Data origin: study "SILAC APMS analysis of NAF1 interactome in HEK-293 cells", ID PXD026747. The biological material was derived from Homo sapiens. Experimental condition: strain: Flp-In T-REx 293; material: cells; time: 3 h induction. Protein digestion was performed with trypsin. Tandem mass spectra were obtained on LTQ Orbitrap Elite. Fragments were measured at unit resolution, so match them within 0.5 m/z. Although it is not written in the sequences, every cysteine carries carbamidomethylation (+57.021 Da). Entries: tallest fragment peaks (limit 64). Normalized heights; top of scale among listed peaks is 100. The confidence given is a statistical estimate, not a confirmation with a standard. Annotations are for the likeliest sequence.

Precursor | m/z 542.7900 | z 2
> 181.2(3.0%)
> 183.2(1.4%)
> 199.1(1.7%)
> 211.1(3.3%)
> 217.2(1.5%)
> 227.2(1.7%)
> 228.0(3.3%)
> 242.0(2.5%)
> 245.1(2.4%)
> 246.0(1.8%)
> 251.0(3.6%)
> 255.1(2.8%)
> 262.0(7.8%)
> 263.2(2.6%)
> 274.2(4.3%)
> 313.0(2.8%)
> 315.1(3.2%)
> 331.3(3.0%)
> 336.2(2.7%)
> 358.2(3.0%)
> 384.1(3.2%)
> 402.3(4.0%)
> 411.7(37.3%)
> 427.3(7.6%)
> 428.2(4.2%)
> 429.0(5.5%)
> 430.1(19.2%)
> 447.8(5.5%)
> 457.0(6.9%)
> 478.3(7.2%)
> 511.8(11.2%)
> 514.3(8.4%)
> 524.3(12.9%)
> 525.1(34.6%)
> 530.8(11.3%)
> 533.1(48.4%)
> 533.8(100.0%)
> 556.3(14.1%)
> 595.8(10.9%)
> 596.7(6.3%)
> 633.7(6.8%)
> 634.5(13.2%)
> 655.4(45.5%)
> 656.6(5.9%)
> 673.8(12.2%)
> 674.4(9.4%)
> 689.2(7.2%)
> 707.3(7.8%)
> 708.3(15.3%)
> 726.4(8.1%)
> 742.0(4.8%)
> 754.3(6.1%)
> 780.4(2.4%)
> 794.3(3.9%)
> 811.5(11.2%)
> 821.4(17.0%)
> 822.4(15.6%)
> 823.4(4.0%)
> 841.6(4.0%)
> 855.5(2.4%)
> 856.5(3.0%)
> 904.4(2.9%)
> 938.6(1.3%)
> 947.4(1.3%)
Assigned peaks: 181.2: y1 | 274.2: b3 | 313.0: b4-H2O | 427.3: y3 | 430.1: b5 | 533.8: precursor-H2O++ | 556.3: y4 | 655.4: y5 | 656.6: y5 isotope | 811.5: y7 | 904.4: b9
Interpretation: DGTGVVEFVR(+6) (confidence 99%)
Modified residues: a heavy SILAC label on R10
Calculated mass: 1083.5656 Da
Precursor mass error: -0.1 ppm
Intensity explained: 34%
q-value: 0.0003
Source protein: Serine/arginine-rich splicing factor 1 (SRSF1, Q07955)
Residues: 155-164
Order taken from the database: D1-T3, G4-V5, F8-V9